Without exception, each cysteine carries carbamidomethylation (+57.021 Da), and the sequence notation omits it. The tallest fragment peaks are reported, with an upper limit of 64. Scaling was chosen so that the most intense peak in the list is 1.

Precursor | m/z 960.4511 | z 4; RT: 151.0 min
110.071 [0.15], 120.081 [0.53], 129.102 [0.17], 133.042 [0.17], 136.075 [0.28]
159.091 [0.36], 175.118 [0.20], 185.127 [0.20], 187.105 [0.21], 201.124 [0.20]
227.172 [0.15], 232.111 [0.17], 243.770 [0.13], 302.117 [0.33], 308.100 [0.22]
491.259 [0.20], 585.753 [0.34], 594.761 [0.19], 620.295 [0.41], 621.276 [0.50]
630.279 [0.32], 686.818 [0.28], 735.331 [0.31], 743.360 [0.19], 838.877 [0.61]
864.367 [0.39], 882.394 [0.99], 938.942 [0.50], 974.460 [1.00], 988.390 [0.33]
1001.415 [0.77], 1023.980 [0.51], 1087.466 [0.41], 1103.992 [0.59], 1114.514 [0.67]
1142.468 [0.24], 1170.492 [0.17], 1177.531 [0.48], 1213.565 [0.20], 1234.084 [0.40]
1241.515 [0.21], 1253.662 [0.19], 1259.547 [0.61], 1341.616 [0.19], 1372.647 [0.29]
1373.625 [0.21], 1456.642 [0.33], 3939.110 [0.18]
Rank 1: WIHCFEDVTAIIFCVALSGYDQVLHEDETTNR, almost certain
Mods: only the fixed ones
Elemental formula: C170H252N44O54S2
Mass error: -0.4 ppm
Intensity explained: 86%
Cleavages seen: 22 of 31
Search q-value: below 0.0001
Source protein: Guanine nucleotide-binding protein G(o) subunit alpha (Gnao1, P18872)
Residues: 212-243
Order not shown by the fragments: W1-D7, G19-Y20, T29-N31
Peak identities: 110.07: immonium H, 120.08: immonium F, 133.04: immonium C(cam), 136.08: immonium Y, 159.09: immonium W, 175.12: y1, 185.13: int. AI, 201.12: int. VT, 491.26: y4, 585.75: b9-H2O 2+, 594.76: b9 2+, 620.30: y5, 621.28: b10-H2O 2+, 630.28: b10 2+, 686.82: b11 2+, 735.33: y6, 743.36: b12 2+, 838.88: y14 2+, 864.37: y7, 882.39: y15 2+, 938.94: y16 2+, 974.46: y17 2+, 988.39: b7, 1001.42: y8, 1023.98: y18 2+, 1087.47: b8, 1103.99: y19 2+, 1114.51: y9, 1170.49: b9-H2O, 1177.53: y20 2+, 1213.57: y10, 1234.08: y21 2+, 1259.55: b10, 1341.62: y11, 1372.65: b11, 1456.64: y12

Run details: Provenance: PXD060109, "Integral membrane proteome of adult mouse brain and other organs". The sample was taken from Mus musculus. Recorded for this sample: genotype: wild type; material: forebrain; extract: integral membrane fraction (carbonate-extracted); time: adult. The digestion used trypsin.